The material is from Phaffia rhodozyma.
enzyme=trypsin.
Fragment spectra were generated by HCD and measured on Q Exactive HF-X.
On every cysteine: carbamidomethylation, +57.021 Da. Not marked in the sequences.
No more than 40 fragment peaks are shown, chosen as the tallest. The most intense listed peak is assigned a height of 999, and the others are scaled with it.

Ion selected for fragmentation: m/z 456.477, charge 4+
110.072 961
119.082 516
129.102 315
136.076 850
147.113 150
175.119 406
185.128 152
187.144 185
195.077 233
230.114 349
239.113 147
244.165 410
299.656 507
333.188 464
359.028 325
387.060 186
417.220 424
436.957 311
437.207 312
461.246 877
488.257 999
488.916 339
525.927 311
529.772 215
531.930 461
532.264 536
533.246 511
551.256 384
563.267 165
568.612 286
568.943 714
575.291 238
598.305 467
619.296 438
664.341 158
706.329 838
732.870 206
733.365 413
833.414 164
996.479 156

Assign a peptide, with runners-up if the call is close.
TQESYRPSLYHQASR - 99%

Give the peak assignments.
[(175.119, "y1"), (333.188, "y3"), (461.246, "y4"), (598.305, "y5"), (299.656, "y5++"), (529.772, "y9++"), (732.870, "y12++"), (488.916, "y12+++"), (531.930, "y13+++"), (230.114, "b2"), (110.072, "immonium H"), (136.076, "immonium Y"), (532.264, "y13+++ isotope")]
Further peaks fit a co-eluting peptide: HTGPGTLSMANAGR, charge 3, m/z 457.23; its peaks: b2 239.113, y4 417.220, y5 488.257, b6 551.256, y6 619.296, b7 664.341, y7 706.329